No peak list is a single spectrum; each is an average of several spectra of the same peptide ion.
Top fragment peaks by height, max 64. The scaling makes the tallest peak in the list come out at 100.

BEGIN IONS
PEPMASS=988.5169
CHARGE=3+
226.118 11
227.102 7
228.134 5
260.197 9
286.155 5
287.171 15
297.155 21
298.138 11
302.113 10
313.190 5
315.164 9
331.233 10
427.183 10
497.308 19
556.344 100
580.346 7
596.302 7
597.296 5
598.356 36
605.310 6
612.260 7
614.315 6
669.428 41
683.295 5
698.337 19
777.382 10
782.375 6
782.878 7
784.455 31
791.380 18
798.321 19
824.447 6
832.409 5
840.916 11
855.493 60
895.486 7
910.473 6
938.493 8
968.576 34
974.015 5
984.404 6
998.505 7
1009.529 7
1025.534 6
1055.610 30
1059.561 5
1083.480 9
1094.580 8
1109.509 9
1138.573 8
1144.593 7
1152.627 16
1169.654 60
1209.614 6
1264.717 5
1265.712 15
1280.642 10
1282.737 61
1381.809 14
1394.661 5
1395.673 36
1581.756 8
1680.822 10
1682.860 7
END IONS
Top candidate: TGKPITPEAENAADWVLN[Deamidated]SLADLPQAIK (prob. 0.99)
PTMs: deamidation on N18
Molecular formula: C132H211N33O44
Theoretical neutral mass: 2962.5288 Da
Explained intensity: 69%
Bonds covered: 19 of 27
Protein: D-glycero-beta-D-manno-heptose-1,7-bisphosphate 7-phosphatase (gmhB, P63228)
Residues the ladder does not order: T1-K3, P4-I5, P7-E8, E10-N11, L17-N18, P24-Q25, I27-K28
Peak identities:
226.118: PQ internal
227.102: PE internal
260.197: y2+
286.155: WV internal
287.171: b3+
297.155: PQA internal
298.138: PEA internal
302.113: DW internal
313.190: QAI internal
331.233: y3+
427.183: PEAE internal
497.308: b5+
556.344: y5+
580.346: b6-H2O+
596.302: b12-H2O++
598.356: b6+
605.310: b12++
612.260: PEAENA internal
669.428: y6+
698.337: b14++
782.375: b15-H2O++
782.878: b15-H2O++ 13C
784.455: y7+
791.380: b15++
824.447: b8+
840.916: b16++
855.493: y8+
895.486: b9+
968.576: y9+
1055.610: y10+
1138.573: b11+
1152.627: y11-H2O+
1209.614: b12+
1265.712: y12-H2O+
1280.642: b13+
1395.673: b14+
1581.756: b15+
1680.822: b16+

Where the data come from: Taxon: Escherichia coli. Fragmentation was done with HCD.